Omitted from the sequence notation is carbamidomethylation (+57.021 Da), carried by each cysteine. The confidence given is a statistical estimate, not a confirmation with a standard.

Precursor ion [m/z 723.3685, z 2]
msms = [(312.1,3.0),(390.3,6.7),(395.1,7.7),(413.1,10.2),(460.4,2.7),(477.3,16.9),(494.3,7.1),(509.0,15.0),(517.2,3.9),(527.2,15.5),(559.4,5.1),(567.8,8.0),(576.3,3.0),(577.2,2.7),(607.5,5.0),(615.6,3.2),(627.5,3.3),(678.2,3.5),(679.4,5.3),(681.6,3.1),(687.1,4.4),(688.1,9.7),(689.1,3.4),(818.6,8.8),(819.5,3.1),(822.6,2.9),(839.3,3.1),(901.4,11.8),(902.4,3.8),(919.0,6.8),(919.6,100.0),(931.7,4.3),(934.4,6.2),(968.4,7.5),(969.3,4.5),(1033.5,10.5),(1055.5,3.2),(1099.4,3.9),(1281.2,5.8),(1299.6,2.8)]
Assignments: 494.3 y(4) | 919.6 y(8) | 460.4 y(8)++ | 1033.5 y(9) +N | 517.2 y(9)++ | 567.8 y(10)++ +T | 312.1 b(3) +(-17.03)-QSI | 413.1 b(4) +T | 527.2 b(5) +N | 839.3 b(8) +PNT | 1099.4 b(10) +IM(+15.99) | 1299.6 b(12) +SI | 477.3 y(4)-NH3 | 901.4 y(8)-H2O | 395.1 b(4)-H2O | 934.4 b(9)-H2O
Proposed peptides:
- (-17.03)-QSITNPNTIM(+15.99)SIK	99%
Modifications: cyclisation to pyroglutamate on the N-terminus and oxidation on M10
Formula: C61H104N16O22S
Theoretical neutral mass: 1444.7232 Da
Error: -0.5 ppm
Matched intensity: 63%
Backbone bonds with an ion: 7 of 12
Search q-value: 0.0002
Source protein: Chaperone protein DnaK (dnaK, P17820)
Position in protein: 56-68
Taxon: Bacillus subtilis

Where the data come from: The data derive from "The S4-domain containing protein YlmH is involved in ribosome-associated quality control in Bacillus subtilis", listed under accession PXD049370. The sample analysed here came from Bacillus subtilis subsp. subtilis str. 168. Sample details: strain: 168; material: cells; medium: LB; extract: anti-FLAG affinity pull-down, in-gel tryptic digest. Cleaved with trypsin. Spectra from Q Exactive Plus. Fragment tolerance: 0.5 m/z.